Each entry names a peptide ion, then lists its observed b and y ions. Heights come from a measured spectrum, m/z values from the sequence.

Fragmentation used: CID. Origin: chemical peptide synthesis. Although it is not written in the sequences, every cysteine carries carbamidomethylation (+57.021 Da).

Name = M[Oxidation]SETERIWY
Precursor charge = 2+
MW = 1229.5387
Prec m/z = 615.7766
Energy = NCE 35
182.081  0.030 <y1+>
235.075  0.050 <b2+>
364.117  0.070 <b3+>
368.160  0.230 <y2+>
375.658  0.010 <b6++>
432.200  0.060 <b7++>
434.222  0.020 <y6++>
465.165  0.020 <b4+>
481.245  0.030 <y3+>
525.240  1.000 <b8++>
594.208  0.040 <b5+>
637.346  0.070 <y4+>
750.309  0.080 <b6+>
766.388  0.070 <y5+>
863.393  0.620 <b7+>
867.436  0.150 <y6+>
996.479  0.060 <y7+>
1049.472  0.170 <b8+>
1083.510  0.020 <y8+>

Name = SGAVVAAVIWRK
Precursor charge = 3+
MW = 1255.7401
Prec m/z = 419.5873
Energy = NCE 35
145.061  0.140 <b2+>
147.113  0.010 <y1+>
216.098  0.210 <b3+>
301.692  0.020 <y4++>
315.166  0.110 <b4+>
351.227  0.030 <y5++>
386.745  0.050 <y6++>
422.264  0.010 <y7++>
471.798  0.910 <y8++>
485.272  0.010 <b6+>
489.293  0.050 <y3+>
521.332  0.900 <y9++>
556.309  0.030 <b7+>
556.851  1.000 <y10++>
585.361  0.370 <y11++>
602.377  0.050 <y4+>
655.377  0.010 <b8+>
701.446  0.020 <y5+>

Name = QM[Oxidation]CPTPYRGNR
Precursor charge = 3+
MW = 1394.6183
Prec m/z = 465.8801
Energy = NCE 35
276.101  0.036 <b2+>
381.704  0.196 <y6++>
432.228  0.036 <y7++>
480.754  1.000 <y8++>
560.769  0.482 <y9++>

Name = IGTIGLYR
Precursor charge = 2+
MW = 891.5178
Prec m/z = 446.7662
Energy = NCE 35
171.113  0.073 <b2+>
175.119  0.031 <y1+>
254.648  0.062 <y4++>
272.160  0.125 <b3+>
311.190  0.052 <y5++>
338.182  0.125 <y2+>
361.713  0.125 <y6++>
385.245  0.146 <b4+>
451.266  0.094 <y3+>
508.288  1.000 <y4+>
555.350  0.031 <b6+>
621.372  0.271 <y5+>
718.413  0.021 <b7+>
722.420  0.208 <y6+>
779.441  0.188 <y7+>

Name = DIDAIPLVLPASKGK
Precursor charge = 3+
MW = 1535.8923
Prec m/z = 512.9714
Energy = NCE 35
229.118  0.060 <b2+>
344.145  0.010 <b3+>
505.324  0.050 <y10++>
561.866  0.030 <y11++>
597.384  0.040 <y12++>
654.898  1.000 <y13++>

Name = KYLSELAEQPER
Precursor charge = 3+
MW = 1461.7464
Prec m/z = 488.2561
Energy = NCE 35
175.119  0.060 <y1+>
201.111  0.130 <y3++>
265.140  0.040 <y4++>
304.162  0.020 <y2+>
329.661  0.190 <y5++>
365.180  0.110 <y6++>
367.708  0.100 <b6++>
401.214  1.000 <y3+>
403.226  0.350 <b7++>
405.250  0.100 <b3+>
421.722  0.070 <y7++>
467.748  0.330 <b8++>
529.273  0.460 <y4+>
531.777  0.440 <b9++>
586.301  0.020 <y10++>
621.324  0.180 <b5+>
644.825  0.060 <b11++>
658.315  0.340 <y5+>
667.833  0.020 <y11++>
729.353  0.100 <y6+>
734.408  0.320 <b6+>
805.445  0.280 <b7+>
934.488  0.080 <b8+>
1062.547  0.040 <b9+>

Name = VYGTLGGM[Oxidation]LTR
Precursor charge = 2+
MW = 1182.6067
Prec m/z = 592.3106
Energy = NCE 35
175.119  0.030 <y1+>
263.139  0.190 <b2+>
276.167  0.080 <y2+>
320.160  0.060 <b3+>
382.210  0.040 <y7++>
389.251  0.060 <y3+>
421.208  0.150 <b4+>
432.734  0.020 <y8++>
461.245  0.120 <y9++>
534.292  0.410 <b5+>
536.286  0.060 <y4+>
542.776  0.160 <y10++>
650.329  1.000 <y6+>
763.413  0.380 <y7+>
795.371  0.020 <b8+>
864.461  0.100 <y8+>
908.455  0.050 <b9+>
921.482  0.600 <y9+>
1009.502  0.050 <b10+>
1084.546  0.010 <y10+>

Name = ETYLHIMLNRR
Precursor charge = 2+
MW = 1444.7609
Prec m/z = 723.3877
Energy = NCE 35
394.161  0.074 <b3+>
470.269  0.074 <y7++>
526.811  0.148 <y8++>
558.347  0.074 <y4+>
608.343  0.148 <y9++>
636.332  0.148 <b10++>
644.304  0.222 <b5+>
658.866  1.000 <y10++>
689.388  0.111 <y5+>
757.388  0.185 <b6+>
802.472  0.074 <y6+>
888.428  0.074 <b7+>
939.531  0.074 <y7+>
1001.512  0.037 <b8+>
1271.656  0.296 <b10+>

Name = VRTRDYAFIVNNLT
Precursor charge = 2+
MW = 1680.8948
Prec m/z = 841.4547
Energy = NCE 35
256.177  0.032 <b2+>
357.224  0.053 <b3+>
461.235  0.021 <y4+>
505.264  0.158 <b8++>
513.326  0.116 <b4+>
560.304  0.032 <y5+>
561.806  0.263 <b9++>
611.341  0.463 <b10++>
628.353  0.758 <b5+>
663.346  0.021 <y11++>
668.362  0.368 <b11++>
673.388  0.032 <y6+>
725.383  0.832 <b12++>
781.926  1.000 <b13++>
791.416  0.726 <b6+>
820.456  0.074 <y7+>
862.453  0.042 <b7+>
891.493  0.021 <y8+>
1009.521  0.074 <b8+>
1054.557  0.221 <y9+>
1122.605  0.053 <b9+>
1221.674  0.053 <b10+>
1325.685  0.021 <y11+>
1335.717  0.021 <b11+>
1426.733  0.105 <y12+>

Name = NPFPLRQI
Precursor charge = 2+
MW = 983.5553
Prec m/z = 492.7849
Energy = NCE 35
212.103  0.120 <b2+>
260.160  0.010 <y2+>
313.703  0.160 <y5++>
359.171  0.400 <b3+>
387.237  0.770 <y6++>
416.262  0.060 <y3+>
427.238  0.060 <b7++>
435.763  0.310 <y7++>
529.346  0.060 <y4+>
626.398  1.000 <y5+>
725.409  0.020 <b6+>
773.467  0.130 <y6+>

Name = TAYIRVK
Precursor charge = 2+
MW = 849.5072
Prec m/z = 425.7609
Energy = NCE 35
147.113  0.030 <y1+>
173.092  0.240 <b2+>
246.181  0.020 <y2+>
336.155  0.110 <b3+>
339.719  0.850 <y5++>
352.708  0.020 <b6++>
375.237  0.240 <y6++>
402.282  0.170 <y3+>
515.366  0.410 <y4+>
605.341  0.040 <b5+>
678.430  1.000 <y5+>
704.409  0.080 <b6+>
749.467  0.050 <y6+>

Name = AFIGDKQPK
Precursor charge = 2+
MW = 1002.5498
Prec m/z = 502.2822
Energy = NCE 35
219.113  0.270 <b2+>
244.166  0.150 <y2+>
332.197  0.070 <b3+>
336.687  0.050 <y6++>
372.224  0.070 <y3+>
380.703  0.020 <b7++>
389.218  0.030 <b4+>
393.229  1.000 <y7++>
429.229  0.020 <b8++>
466.764  0.240 <y8++>
615.346  0.090 <y5+>
632.340  0.050 <b6+>
672.367  0.750 <y6+>
760.399  0.180 <b7+>
785.452  0.370 <y7+>
857.452  0.010 <b8+>